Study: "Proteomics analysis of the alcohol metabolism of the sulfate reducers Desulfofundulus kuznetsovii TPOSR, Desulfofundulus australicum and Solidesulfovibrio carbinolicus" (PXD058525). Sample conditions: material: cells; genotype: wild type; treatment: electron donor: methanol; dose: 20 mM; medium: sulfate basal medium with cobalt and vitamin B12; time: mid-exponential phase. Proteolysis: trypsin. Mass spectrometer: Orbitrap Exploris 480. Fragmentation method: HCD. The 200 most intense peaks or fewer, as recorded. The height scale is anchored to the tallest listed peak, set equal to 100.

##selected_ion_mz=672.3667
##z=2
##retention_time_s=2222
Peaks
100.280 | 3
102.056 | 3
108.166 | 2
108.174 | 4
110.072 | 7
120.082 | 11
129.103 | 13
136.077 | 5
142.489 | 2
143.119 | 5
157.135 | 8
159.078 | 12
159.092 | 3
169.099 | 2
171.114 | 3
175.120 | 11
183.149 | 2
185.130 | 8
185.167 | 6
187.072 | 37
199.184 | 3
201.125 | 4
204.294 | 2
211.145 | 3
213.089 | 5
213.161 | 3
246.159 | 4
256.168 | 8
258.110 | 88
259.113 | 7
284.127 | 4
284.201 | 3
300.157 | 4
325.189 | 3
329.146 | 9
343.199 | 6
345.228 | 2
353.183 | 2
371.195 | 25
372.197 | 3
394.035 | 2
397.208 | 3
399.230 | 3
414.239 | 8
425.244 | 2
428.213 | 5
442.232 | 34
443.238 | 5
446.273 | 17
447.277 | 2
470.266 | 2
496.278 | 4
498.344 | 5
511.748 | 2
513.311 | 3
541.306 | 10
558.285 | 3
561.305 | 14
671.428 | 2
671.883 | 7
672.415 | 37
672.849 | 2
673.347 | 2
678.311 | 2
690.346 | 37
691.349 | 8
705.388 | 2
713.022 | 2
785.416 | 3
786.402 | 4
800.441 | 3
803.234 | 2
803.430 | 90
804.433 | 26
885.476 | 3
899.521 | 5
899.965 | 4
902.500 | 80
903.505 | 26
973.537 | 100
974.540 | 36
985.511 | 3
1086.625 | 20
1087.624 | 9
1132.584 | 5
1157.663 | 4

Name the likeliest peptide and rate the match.
DAALAVIEDTVAR, probability 99%

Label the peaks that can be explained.
973.537 [y_9] | 803.430 [y_7] | 258.110 [b_3] | 902.500 [y_8] | 187.072 [b_2] | 690.346 [y_6] | 974.540 [y_9 isotope] | 442.232 [b_5] | 903.505 [y_8 isotope] | 804.433 [y_7 isotope] | 371.195 [b_4] | 1086.625 [y_10] | 446.273 [y_4] | 561.305 [y_5] | 159.078 [a_2] | 175.120 [y_1] | 541.306 [b_6] | 1087.624 [y_10 isotope] | 256.168 [int(AAL)] | 157.135 [int(AL-CO)] | 185.130 [int(AL)] | 414.239 [a_5] | 691.349 [y_6 isotope] | 259.113 [b_3 isotope] | 343.199 [a_4] | 185.167 [int(VI-CO)] | 143.119 [int(AV-CO)] | 443.238 [b_5 isotope] | 246.159 [y_2] | 1157.663 [y_11] | 786.402 [y_7-NH3] | 201.125 [int(TV)] | 284.201 [int(LAV)] | 213.161 [int(VI)] | 885.476 [y_8-NH3] | 171.114 [int(AV)] | 372.197 [b_4 isotope] | 102.056 [Imm-E] | 785.416 [y_7-H2O] | 345.228 [y_3] | 353.183 [b_4-H2O] | 447.277 [y_4 isotope]

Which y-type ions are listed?
y1, y2, y3, y4, y5, y6, y7, y8, y9, y10 and y11.

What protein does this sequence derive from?
2-amino-thiazoline-4-carboxylic acid hydrolase (C3Y92_09635, A0A4P6I134, Solidesulfovibrio carbinolicus), residues 36 to 48.